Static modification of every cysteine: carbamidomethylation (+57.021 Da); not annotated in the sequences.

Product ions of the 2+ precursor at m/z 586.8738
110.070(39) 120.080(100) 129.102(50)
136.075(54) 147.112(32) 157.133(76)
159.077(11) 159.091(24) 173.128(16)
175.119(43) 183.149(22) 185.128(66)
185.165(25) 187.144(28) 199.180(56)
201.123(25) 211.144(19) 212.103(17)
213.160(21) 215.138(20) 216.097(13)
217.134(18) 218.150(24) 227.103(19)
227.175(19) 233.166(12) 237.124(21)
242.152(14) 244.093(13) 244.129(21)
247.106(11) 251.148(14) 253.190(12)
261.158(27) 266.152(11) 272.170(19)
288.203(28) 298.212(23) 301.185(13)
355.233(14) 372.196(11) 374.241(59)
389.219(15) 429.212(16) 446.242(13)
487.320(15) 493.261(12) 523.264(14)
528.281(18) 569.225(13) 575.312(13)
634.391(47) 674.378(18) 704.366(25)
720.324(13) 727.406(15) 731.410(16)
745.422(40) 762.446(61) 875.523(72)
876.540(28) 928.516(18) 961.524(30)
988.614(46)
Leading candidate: AIIIQFLGVAK
Probability correct: 99%
Molecular formula: C57H97N13O13; Monoisotopic mass: 1171.7329 Da; Precursor error: +0.1 ppm; Matched intensity: 45%; Cleavages seen: 8 of 10; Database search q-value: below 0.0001
Fragment assignments:
110.070(39)(unknown) 120.080(100)(imm(F)) 129.102(50)(y1-H2O+)
136.075(54)(unknown) 147.112(32)(y1+) 157.133(76)(a2+)
159.077(11)(unknown) 159.091(24)(unknown) 173.128(16)(unknown)
175.119(43)(unknown) 183.149(22)(unknown) 185.128(66)(b2+)
185.165(25)(unknown) 187.144(28)(unknown) 199.180(56)(unknown)
201.123(25)(y2-NH3+) 211.144(19)(unknown) 212.103(17)(unknown)
213.160(21)(unknown) 215.138(20)(unknown) 216.097(13)(unknown)
217.134(18)(unknown) 218.150(24)(y2+) 227.103(19)(unknown)
227.175(19)(unknown) 233.166(12)(unknown) 237.124(21)(unknown)
242.152(14)(unknown) 244.093(13)(unknown) 244.129(21)(unknown)
247.106(11)(unknown) 251.148(14)(unknown) 253.190(12)(unknown)
261.158(27)(unknown) 266.152(11)(unknown) 272.170(19)(unknown)
288.203(28)(unknown) 298.212(23)(b3+) 301.185(13)(unknown)
355.233(14)(internal IIQ) 372.196(11)(unknown) 374.241(59)(y4+)
389.219(15)(internal IQF) 429.212(16)(unknown) 446.242(13)(internal QFLG)
487.320(15)(y5+) 493.261(12)(unknown) 523.264(14)(unknown)
528.281(18)(unknown) 569.225(13)(unknown) 575.312(13)(unknown)
634.391(47)(y6+) 674.378(18)(unknown) 704.366(25)(unknown)
720.324(13)(unknown) 727.406(15)(unknown) 731.410(16)(unknown)
745.422(40)(y7-NH3+) 762.446(61)(y7+) 875.523(72)(y8+)
876.540(28)(unknown) 928.516(18)(unknown) 961.524(30)(unknown)
988.614(46)(y9+)

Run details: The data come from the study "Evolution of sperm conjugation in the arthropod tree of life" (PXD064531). Sample conditions: organism: Cuerna striata; material: spermatostyles (pooled from several males); extract: SDS-PAGE gel slice, in-gel tryptic digest; fraction: gel slice 2. Proteins were cut into peptides with trypsin. The experiment used Orbitrap Fusion Lumos as its mass spectrometer.